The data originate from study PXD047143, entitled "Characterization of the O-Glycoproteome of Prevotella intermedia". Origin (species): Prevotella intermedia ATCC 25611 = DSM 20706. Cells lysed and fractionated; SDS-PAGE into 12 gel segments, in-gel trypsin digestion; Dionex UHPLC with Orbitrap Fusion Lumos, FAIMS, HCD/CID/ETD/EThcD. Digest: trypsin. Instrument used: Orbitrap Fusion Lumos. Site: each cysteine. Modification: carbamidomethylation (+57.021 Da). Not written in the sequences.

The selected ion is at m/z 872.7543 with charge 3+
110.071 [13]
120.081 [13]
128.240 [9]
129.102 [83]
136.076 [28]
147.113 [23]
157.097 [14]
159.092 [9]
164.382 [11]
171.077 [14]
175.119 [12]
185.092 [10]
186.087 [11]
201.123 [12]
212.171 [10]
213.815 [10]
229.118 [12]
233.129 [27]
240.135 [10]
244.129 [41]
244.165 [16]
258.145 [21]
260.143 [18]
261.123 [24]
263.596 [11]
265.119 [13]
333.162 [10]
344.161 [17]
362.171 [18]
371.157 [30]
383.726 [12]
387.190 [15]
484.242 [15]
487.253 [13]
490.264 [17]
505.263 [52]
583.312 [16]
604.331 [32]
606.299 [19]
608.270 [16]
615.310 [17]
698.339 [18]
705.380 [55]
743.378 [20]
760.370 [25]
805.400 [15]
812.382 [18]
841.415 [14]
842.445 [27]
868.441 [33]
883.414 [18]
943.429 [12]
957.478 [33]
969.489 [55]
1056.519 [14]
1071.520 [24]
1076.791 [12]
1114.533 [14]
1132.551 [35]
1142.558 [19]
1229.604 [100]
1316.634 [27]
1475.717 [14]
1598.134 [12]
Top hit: KMPSGEIVDNAGTSPYTYTVTQEK
Estimated confidence: confident
Modified residues: none | Chemical formula: C113H178N28O41S | Calculated monoisotopic mass: 2615.2425 Da | Error: -0.5 ppm | Explained intensity: 74% | Neutral mass: 2615.241 Da | Order taken from the database: K1-M2, P3-I7, G12-T13, T21-E23
Peak annotations: 129.102 y1-H2O | 136.076 Imm-Y | 147.113 y1 | 157.097 internal-PS-CO | 185.092 internal-PS | 186.087 internal-NA | 201.123 internal-TV | 233.129 internal-PY-CO | 244.129 y4-H2O++ | 258.145 y2-H2O | 260.143 b2 | 261.123 internal-PY | 265.119 internal-YT | 344.161 internal-PYT-H2O | 362.171 internal-PYT | 371.157 internal-PSGE | 387.190 y3-NH3 | 484.242 internal-PSGEI | 487.253 y4-H2O | 505.263 y4 | 583.312 internal-PSGEIV | 604.331 y5 | 606.299 y10-H2O++ | 615.310 y10++ | 705.380 y6 | 743.378 b7 | 842.445 b8 | 868.441 y7 | 957.478 b9 | 969.489 y8 | 1056.519 b20++ | 1071.520 b10 | 1114.533 y9-H2O | 1132.551 y9 | 1142.558 b11 | 1229.604 y10 | 1316.634 y11